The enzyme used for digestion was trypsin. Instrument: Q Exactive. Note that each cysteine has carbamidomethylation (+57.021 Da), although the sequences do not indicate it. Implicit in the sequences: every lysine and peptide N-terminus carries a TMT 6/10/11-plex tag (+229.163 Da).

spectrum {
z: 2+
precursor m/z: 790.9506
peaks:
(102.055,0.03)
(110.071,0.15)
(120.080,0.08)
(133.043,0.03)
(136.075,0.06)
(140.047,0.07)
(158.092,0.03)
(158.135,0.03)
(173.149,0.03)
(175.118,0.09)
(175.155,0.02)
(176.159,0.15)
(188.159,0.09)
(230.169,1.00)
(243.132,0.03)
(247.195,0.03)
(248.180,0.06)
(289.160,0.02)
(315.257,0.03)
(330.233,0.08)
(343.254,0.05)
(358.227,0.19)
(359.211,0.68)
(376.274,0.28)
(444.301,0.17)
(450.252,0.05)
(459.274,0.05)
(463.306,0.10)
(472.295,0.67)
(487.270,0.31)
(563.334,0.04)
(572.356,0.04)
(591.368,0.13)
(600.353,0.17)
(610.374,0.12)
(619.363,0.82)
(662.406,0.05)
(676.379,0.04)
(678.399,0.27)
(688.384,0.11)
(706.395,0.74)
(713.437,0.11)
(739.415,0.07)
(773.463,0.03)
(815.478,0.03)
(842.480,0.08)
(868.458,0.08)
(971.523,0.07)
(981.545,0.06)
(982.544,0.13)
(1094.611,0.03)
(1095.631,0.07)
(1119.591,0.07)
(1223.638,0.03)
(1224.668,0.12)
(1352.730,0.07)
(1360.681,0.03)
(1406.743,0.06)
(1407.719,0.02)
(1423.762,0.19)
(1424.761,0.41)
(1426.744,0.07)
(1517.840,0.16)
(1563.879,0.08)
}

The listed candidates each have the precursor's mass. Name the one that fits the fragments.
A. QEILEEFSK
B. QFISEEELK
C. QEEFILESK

A fits best. The b and y ions that match come to 12 for A, 2 for B and 5 for C.

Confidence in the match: 99%
Identified fragments:
- 230.169: cleaved tag
- 487.270: b2
- 376.274: y1
- 358.227: b1
- 600.353: b3
- 610.374: y3
- 713.437: b4
- 463.306: y2
- 842.480: b5
- 330.233: a1
- 120.080: F immonium
- 868.458: y5
- 739.415: y4
- 971.523: b6
- 981.545: y6
- 459.274: a2
- 572.356: a3
- 102.055: E immonium